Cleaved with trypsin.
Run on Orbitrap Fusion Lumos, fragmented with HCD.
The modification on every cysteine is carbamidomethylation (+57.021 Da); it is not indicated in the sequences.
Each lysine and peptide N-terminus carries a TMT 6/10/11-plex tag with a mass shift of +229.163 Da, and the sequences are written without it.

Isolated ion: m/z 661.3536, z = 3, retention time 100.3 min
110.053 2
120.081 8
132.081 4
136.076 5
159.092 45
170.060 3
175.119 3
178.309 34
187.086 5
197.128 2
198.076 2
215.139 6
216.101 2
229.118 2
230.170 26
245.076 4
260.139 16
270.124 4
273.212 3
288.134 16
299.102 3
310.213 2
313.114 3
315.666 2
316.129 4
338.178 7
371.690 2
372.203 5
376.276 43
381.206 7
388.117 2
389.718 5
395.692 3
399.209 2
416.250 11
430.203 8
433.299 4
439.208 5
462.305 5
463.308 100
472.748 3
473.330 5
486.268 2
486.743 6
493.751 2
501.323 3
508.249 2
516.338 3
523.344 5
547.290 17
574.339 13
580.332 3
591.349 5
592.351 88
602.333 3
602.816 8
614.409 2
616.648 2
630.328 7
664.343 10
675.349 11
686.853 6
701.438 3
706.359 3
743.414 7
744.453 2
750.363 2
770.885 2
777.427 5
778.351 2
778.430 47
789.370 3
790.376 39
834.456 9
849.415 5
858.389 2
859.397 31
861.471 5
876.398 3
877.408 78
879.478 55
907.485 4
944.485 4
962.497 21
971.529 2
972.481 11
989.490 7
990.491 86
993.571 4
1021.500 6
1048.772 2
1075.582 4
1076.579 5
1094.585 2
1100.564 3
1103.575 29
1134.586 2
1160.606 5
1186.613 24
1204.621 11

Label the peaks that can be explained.
376.276 is y1 +K | 463.308 is y2 +S | 592.351 is y3 +E | 778.430 is y4 +W | 389.718 is y4++ | 879.478 is y5 +T | 416.250 is b1 +W | 547.290 is b2 +M | 675.349 is b3 +Q | 790.376 is b4 +D | 877.408 is b5 +S | 990.491 is b6 +L | 1103.575 is b7 +I | 1204.621 is b8 +T | 574.339 is y3-H2O | 381.206 is y4-NH3++ | 861.471 is y5-H2O | 859.397 is b5-H2O | 972.481 is b6-H2O | 1186.613 is b8-H2O | 849.415 is a5 | 962.497 is a6 | 1075.582 is a7 | 197.128 is internal-IT-H2O | 215.139 is internal-IT | 260.139 is internal-TW-CO | 270.124 is internal-TW-H2O | 288.134 is internal-TW | 316.129 is internal-WE | 159.092 is imm. W | 230.170 is whole tag | 1076.579 is a7 M+1

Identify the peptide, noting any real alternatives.
WMQDSLITWESK
Confidence in the match: secure, 99%
Also possible: none

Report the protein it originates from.
Beta-glucosidase 23 (BGLU23, Q9SR37), residues 364 to 375 (other genes whose proteins hold it: 2).

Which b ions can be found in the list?
b1, b2, b3, b4, b5, b6, b7 and b8.

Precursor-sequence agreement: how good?
The computed m/z is 661.3534; the error is therefore +0.2 ppm.

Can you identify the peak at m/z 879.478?
m/z 879.478 represents y5, namely the last 5 residues (TWESK), charge 1+.